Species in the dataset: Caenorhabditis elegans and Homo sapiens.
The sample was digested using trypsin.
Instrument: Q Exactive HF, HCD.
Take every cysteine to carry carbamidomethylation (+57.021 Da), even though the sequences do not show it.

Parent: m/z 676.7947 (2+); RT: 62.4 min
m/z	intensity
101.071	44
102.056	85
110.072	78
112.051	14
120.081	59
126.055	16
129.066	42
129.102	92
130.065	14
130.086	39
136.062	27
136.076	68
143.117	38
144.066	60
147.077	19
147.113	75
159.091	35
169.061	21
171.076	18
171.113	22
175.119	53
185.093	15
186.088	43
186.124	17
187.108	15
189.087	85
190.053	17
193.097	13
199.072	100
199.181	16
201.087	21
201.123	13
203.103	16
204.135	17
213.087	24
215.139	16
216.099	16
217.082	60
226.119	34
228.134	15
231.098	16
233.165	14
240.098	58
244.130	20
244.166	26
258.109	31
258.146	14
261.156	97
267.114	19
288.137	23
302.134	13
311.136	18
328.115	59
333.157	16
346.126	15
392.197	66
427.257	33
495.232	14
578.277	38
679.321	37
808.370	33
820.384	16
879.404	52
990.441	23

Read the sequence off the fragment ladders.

In neutral form, the 2+ precursor at m/z 676.7947 has a mass of 1351.575 Da.

The y-ion series, read from the C-terminus, with a start of 19.018 (water plus a proton):
y1 147.113: +128.095 = K
y2 261.156: +114.043 = N
y3 392.197: +131.041 = M
y4 578.277: +186.080 = W
y5 679.321: +101.044 = T
y6 808.370: +129.049 = E
y7 879.404: +71.034 = A
MH+ - last y ion: 473.18 = a stretch that the mass alone does not identify

From the N-terminus, the b series, with one proton (1.007) as its origin:
b2 217.082: +216.075 = perhaps D + T, or E + S (order unknown)
b3 346.126: +129.044 = E

The complement of y 879.404 lies 128.06 from b 346.126: Q

These steps get as far as {216.075}EQAETWMNK, leaving the gaps open.

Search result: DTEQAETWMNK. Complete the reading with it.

216.075 = DT (calculated 216.075)
The whole peptide comes to 1351.571 Da, against 1351.575 measured.

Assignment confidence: secure, 99%
Peaks accounted for: 101.071 imm. Q | 102.056 imm. E | 129.102 y1-H2O | 130.086 y1-NH3 | 147.113 y1 | 159.091 imm. W | 189.087 a2 | 199.072 b2-H2O | 217.082 b2 | 244.130 y2-NH3 | 261.156 y2 | 302.134 internal AET | 328.115 b3-H2O | 346.126 b3 | 392.197 y3 | 495.232 y8-H2O^2 | 578.277 y4 | 679.321 y5 | 808.370 y6 | 879.404 y7 | 990.441 y8-NH3